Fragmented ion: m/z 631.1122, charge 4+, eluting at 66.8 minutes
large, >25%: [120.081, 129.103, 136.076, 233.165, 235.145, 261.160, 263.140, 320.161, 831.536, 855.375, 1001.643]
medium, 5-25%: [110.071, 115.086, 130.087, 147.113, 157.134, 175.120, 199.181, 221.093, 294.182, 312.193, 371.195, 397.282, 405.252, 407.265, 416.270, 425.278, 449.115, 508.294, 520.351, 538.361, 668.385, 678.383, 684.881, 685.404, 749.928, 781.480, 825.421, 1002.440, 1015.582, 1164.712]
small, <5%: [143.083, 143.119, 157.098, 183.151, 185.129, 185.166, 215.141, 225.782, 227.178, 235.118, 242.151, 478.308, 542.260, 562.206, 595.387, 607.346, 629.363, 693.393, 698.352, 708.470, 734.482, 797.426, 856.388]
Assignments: 110.071 immonium H, 115.086 a2, 143.083 b2, 175.120 y1, 261.160 y7³⁺, 508.294 y9²⁺, 542.260 b6, 629.363 y11²⁺, 668.385 y6, 684.881 y12-NH3²⁺, 693.393 y12²⁺, 698.352 b8, 749.928 y13²⁺, 781.480 y7, 797.426 b9, 1015.582 y9
Best match: AAGDNIVGVILLQELPHLSHLGVR (0.90)
Modifications: none; Calculated mass: 2520.4176 Da; Mass error: +0.8 ppm; Bond coverage: 11 of 23; Measured neutral mass: 2520.420 Da

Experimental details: Biological source: Triticum aestivum. GFP-tagged wheat proteins TaRACK1B, TaSGT1 and TaHSP90 were transiently expressed in wheat protoplasts and immunoprecipitated to identify their co-purifying interacting proteins by LC-MS/MS. Each run holds the pull-down of one bait protein. The proteins underwent trypsin digestion. Fragmented using HCD.